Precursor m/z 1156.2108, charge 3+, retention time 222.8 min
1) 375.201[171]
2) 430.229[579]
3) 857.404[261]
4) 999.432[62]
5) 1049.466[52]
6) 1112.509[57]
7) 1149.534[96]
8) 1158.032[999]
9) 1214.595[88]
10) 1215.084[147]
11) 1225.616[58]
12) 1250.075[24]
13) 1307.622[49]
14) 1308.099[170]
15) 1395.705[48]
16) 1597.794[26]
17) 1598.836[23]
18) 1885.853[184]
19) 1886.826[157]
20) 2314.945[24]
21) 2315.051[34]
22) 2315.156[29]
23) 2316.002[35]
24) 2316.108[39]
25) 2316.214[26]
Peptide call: INFYDTVDAIPDENFDTTGLLLTHESDPDAK
Conf.: 90%
Other possibilities: none
Molecular formula: C153H228N36O56
Mass error: +0.2 ppm
Measured neutral mass: 3465.611 Da
Fragment ions:
1) 375.201[171] b3
2) 430.229[579] y4
3) 857.404[261] ?
4) 999.432[62] y9
5) 1049.466[52] ?
6) 1112.509[57] y10
7) 1149.534[96] y21-17^2
8) 1158.032[999] y21^2
9) 1214.595[88] y22^2
10) 1215.084[147] ?
11) 1225.616[58] y11
12) 1250.075[24] y23^2
13) 1307.622[49] y24^2
14) 1308.099[170] ?
15) 1395.705[48] y13
16) 1597.794[26] y15
17) 1598.836[23] ?
18) 1885.853[184] ?
19) 1886.826[157] ?
20) 2314.945[24] ?
21) 2315.051[34] y21
22) 2315.156[29] ?
23) 2316.002[35] ?
24) 2316.108[39] ?
25) 2316.214[26] ?

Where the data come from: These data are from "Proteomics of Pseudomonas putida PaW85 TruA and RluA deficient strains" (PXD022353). Organism of origin: Pseudomonas putida KT2440. The study asks how loss of the tRNA pseudouridine synthases TruA or RluA changes the proteome of Pseudomonas putida, in relation to an elevated mutation frequency. Wild-type, truA deletion and rluA deletion strains were grown in three independent cultures each to mid-log phase and compared by label-free whole-cell proteomics. Sample details: strain: PaW85 (KT2440 isogenic); material: whole cells; genotype: rluA deletion; medium: M9 glucose + casamino acids; time: mid-log phase. Digested with trypsin. MS/MS acquired on LTQ Orbitrap XL.